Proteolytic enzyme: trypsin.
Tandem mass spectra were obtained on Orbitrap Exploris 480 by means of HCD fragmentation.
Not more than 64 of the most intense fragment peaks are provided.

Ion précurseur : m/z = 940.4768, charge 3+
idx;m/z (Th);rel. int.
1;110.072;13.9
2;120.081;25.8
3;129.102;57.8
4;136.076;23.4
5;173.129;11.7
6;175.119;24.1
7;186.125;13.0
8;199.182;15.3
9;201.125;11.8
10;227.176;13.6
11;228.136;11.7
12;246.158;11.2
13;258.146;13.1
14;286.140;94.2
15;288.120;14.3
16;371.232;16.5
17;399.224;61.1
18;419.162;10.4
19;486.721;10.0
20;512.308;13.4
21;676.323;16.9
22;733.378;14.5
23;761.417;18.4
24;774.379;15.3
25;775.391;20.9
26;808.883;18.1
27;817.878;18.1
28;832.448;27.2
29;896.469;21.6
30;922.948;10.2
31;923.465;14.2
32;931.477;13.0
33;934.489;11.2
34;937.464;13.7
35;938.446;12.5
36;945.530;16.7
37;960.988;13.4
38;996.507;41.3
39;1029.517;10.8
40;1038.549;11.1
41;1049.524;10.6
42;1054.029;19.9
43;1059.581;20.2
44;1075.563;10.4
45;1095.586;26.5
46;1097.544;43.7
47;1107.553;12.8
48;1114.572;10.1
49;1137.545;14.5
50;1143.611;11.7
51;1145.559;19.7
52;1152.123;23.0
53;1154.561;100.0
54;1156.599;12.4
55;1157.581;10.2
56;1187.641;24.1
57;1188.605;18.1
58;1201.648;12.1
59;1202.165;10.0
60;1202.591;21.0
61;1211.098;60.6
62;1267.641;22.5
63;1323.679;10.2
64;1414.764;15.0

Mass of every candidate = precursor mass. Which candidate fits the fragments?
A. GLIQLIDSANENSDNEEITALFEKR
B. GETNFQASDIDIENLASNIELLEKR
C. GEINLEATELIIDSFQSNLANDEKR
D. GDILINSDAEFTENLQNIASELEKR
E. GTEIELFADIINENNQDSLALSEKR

Candidate D.

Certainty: very strong, 99%
Peak assignments: immonium F 120.081 | y1 175.119 | internal IL-CO 199.182 | internal IL 227.176 | internal IN 228.136 | a3 258.146 | b3 286.140 | internal ASE 288.120 | a4 371.232 | b4 399.224 | b5 512.308 | y6 761.417 | y7 832.448 | y15^2 896.469 | y8 945.530 | y16^2 960.988 | y17^2 996.507 | y18^2 1054.029 | y9 1059.581 | y19^2 1097.544 | y20-H2O^2 1145.559 | y20^2 1154.561 | y10 1187.641 | y21-NH3^2 1202.591 | y21^2 1211.098 | y22^2 1267.641 | y12 1414.764